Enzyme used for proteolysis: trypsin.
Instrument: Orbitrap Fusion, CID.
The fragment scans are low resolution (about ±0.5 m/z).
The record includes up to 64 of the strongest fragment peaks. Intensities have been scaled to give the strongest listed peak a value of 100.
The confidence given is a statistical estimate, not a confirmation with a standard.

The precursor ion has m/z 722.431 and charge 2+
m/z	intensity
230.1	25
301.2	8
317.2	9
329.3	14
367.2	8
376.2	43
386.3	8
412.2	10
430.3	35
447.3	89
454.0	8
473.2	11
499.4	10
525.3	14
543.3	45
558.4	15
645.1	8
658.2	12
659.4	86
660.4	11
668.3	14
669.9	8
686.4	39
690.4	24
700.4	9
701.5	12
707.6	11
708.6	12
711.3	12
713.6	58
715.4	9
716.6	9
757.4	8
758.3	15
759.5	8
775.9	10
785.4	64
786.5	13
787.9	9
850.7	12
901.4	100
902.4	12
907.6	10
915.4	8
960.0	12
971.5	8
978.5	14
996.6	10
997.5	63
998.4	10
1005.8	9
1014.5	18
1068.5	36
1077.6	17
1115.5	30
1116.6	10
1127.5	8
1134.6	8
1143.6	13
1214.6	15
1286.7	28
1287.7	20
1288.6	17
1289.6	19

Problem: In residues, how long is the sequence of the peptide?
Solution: Length: 10 residues.

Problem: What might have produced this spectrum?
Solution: [+229.1629]-SLGAQVPDAK[+229.1629]
Reliability: confident

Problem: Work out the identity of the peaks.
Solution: 317.2 [b1], 376.2 [y1], 412.2 [b2-18], 430.3 [b2], 447.3 [y2], 558.4 [b4], 659.4 [y4], 660.4 [y4 iso1], 668.3 [b5-18], 686.4 [b5], 713.6 [precursor-18^2], 757.4 [a6], 758.3 [y5], 759.5 [y5 iso1], 785.4 [b6], 786.5 [b6 iso1], 997.5 [b8], 998.4 [b8 iso1], 1014.5 [y8], 1068.5 [b9], 1127.5 [y9]

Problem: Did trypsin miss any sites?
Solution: Count: 0.